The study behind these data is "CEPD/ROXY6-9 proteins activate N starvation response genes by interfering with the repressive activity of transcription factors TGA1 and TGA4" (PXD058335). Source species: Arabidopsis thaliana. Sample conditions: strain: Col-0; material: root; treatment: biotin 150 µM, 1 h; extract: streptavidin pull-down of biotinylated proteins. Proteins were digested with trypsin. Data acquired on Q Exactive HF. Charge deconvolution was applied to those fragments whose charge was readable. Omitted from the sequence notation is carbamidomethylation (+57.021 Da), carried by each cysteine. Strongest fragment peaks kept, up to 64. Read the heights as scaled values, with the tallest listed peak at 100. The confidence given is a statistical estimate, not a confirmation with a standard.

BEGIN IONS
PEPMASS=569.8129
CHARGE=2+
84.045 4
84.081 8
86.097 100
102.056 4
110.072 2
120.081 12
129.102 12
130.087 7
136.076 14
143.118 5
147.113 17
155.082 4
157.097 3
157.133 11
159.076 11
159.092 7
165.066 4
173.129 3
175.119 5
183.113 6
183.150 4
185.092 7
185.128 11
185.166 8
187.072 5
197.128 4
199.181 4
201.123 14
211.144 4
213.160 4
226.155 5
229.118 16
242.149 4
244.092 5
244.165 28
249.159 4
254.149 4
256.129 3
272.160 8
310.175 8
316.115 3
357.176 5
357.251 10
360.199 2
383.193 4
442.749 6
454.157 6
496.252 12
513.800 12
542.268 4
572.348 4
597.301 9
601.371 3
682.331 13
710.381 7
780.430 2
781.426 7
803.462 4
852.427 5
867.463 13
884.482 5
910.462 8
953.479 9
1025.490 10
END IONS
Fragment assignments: 147.113 -> y1 +K; 244.165 -> y2 +P; 357.251 -> y3 +L; 780.430 -> y6 +M(ox)YI; 867.463 -> y7 +S; 159.076 -> b2 +TG; 272.160 -> b3 +L; 129.102 -> y1-H2O; 130.087 -> y1-NH3; 226.155 -> y2-H2O; 803.462 -> y7-CH4SO; 254.149 -> b3-H2O; 84.081 -> imm. K-NH3; 86.097 -> imm. L/I; 136.076 -> imm. Y
Sequence: TGLSM(ox)YILPK - 0.99
Modified residues: oxidation on M5 | Molecular formula: C52H87N11O15S | Monoisotopic mass: 1137.6104 Da | Share of listed intensity explained: 44% | Backbone bonds with an ion: 6 of 9 | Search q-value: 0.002 | Measured neutral mass: 1137.611 Da